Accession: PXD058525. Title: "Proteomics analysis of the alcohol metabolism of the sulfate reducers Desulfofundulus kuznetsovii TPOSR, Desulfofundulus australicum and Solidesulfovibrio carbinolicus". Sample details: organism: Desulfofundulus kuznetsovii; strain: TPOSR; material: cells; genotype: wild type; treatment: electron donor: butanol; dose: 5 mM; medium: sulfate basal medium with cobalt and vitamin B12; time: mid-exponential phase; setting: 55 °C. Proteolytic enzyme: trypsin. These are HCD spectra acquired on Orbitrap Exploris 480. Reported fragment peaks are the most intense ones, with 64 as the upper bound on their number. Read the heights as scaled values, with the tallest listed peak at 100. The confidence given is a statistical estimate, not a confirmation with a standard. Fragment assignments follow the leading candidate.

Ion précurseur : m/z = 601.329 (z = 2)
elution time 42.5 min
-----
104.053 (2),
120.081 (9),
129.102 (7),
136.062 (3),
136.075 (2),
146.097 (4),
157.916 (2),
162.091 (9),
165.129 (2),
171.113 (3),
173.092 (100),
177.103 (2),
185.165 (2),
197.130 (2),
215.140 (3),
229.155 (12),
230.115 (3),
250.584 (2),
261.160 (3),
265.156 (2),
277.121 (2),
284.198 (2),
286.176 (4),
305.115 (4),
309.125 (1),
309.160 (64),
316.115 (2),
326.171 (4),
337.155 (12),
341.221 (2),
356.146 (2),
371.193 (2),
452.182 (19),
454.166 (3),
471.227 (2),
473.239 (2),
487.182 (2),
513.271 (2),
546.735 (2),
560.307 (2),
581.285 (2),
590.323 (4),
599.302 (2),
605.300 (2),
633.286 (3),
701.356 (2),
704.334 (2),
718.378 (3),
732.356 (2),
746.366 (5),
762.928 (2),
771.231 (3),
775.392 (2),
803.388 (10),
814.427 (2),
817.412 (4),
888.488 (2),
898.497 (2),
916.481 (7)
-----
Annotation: 120.081 = imm. F, 171.113 = b2, 173.092 = y2, 284.198 = b3, 286.176 = y3, 316.115 = GEE internal, 341.221 = b4, 371.193 = AIGE internal, 581.285 = b6-H2O, 599.302 = b6, 718.378 = a7, 746.366 = b7, 803.388 = b8, 888.488 = a9, 916.481 = b9
Proposed peptide: VAIGEEFGLLPG
How sure: near certain
Modifications: none | Formula: C56H88N12O17 | Calculated mass: 1200.6390 Da | Backbone bonds with an ion: 8 of 11 | Termini: one end was not made by the enzyme | Order not shown by the fragments: V1-A2, P11-G12